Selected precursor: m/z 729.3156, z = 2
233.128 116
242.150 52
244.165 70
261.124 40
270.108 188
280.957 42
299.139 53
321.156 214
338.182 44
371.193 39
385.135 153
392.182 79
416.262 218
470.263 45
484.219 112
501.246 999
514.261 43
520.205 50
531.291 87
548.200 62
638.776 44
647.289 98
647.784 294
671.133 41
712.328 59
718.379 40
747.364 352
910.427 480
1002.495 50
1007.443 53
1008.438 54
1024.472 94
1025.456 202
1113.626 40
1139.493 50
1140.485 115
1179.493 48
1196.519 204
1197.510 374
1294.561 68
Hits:
#1 YPGDN(deam)YSEDLQR (very strong)
Molecular formula: C62H88N16O25 | Mass error: +4.1 ppm | Intensity explained: 57% | Source protein: Glutamine synthetase (glnA, Q8KCK4) | Organism: Chlorobaculum tepidum
Peak assignments:
  910.43 y7
  1197.51 y10
  747.36 y6
  647.78 y11++
  416.26 y3
  1025.46 y8
  270.11 int. PGD
  385.14 int. PGDN(deam)
  233.13 a2
  1140.49 y9
  531.29 y4
  1294.56 y11
  548.20 b5
  1008.44 y8-NH3
  1007.44 y8-H2O
  242.15 int. LQ
  520.21 a5
  1179.49 y10-H2O
  638.78 y11-H2O++
  514.26 y4-NH3
  261.12 b2

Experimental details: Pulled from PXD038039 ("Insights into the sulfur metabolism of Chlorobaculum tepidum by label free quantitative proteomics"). Sample origin: Chlorobaculum tepidum TLS. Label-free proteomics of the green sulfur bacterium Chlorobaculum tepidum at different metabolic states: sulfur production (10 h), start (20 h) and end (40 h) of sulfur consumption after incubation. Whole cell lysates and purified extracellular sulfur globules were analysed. Conditions of this sample: material: whole cell lysate; time: 40 hours post incubation. The proteins had been digested by trypsin. Fragmentation technique: HCD.